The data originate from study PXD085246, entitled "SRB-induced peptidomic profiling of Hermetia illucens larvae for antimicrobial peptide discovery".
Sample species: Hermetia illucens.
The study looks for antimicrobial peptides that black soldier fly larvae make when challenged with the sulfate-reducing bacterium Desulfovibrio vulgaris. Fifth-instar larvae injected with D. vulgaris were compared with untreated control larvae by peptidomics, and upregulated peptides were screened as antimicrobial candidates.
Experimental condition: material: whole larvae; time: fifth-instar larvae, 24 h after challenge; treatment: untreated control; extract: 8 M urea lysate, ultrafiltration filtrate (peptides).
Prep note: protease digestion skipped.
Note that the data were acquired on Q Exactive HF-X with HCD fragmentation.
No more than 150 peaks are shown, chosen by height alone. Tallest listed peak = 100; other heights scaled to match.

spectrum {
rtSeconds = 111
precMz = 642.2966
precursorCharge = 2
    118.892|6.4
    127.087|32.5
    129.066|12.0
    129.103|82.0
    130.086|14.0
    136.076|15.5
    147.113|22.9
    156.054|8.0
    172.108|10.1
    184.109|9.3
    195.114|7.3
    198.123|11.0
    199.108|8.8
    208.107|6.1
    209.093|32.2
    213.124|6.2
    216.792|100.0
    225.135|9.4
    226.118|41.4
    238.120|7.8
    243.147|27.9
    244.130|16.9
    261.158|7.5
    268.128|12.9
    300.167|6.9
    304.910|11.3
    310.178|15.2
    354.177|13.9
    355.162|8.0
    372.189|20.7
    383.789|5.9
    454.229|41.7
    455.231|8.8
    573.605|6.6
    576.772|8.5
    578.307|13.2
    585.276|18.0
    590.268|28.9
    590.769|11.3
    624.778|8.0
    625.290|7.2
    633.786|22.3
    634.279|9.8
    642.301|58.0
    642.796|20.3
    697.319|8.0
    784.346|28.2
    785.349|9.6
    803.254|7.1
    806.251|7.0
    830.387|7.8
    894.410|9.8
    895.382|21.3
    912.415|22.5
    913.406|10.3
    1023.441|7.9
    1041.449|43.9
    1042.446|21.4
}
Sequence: NKEQSQDGSYK, 0.99
Modifications: none
Error: -0.2 ppm
Backbone bonds with an ion: 8 of 10
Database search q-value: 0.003
From protein: Uncharacterized protein (HERILL_LOCUS118, A0A7R8U9L6)
Residues: 47-57
Protein's organism: Hermetia illucens
Measured neutral mass: 1282.579 Da
Order not shown by the fragments: Q6-D7, G8-S9
Peak identities:
129.10	y1-18
130.09	y1-17
136.08	immonium Y
147.11	y1
225.14	b2-18
226.12	b2-17
243.15	b2
310.18	y2
354.18	b3-18
355.16	b3-17
372.19	b3
454.23	y4
455.23	y4 M+1
576.77	y10-17(2+)
585.28	y10(2+)
633.79	precursor-17(2+)
642.30	precursor(2+)
697.32	y6
784.35	y7
785.35	y7 M+1
894.41	y8-18
895.38	y8-17
912.42	y8
1023.44	y9-18
1041.45	y9
1042.45	y9 M+1